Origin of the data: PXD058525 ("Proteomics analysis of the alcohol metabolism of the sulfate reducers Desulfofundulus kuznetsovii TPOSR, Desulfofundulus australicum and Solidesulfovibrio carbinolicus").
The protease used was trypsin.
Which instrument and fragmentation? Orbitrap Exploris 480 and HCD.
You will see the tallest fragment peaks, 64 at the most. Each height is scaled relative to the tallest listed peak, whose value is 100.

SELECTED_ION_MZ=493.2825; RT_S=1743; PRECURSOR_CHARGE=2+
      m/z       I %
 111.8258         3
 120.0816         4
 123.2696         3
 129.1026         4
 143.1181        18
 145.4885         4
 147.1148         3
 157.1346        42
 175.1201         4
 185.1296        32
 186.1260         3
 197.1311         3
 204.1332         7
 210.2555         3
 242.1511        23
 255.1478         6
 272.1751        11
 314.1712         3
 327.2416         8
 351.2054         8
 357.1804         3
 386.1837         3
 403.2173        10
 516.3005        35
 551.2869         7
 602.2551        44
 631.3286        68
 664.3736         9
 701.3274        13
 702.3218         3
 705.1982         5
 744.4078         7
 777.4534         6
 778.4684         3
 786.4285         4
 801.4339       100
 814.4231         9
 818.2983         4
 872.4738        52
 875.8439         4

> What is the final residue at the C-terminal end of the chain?
It is arginine (R).

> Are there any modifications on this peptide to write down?
No, nothing to report.

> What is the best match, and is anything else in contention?
LAGIDLMPR [almost certain, 99%]

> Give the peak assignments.
157.1346 a2 | 175.1201 y1 | 185.1296 b2 | 242.1511 b3 | 255.1478 y2-NH3 | 272.1751 y2 | 357.1804 internal-AGID | 403.2173 y3 | 516.3005 y4 | 631.3286 y5 | 744.4078 y6 | 801.4339 y7 | 872.4738 y8

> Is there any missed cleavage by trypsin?
Missed cleavages: none.

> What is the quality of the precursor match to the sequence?
By calculation the m/z is 493.2786, which means an error of +7.9 ppm.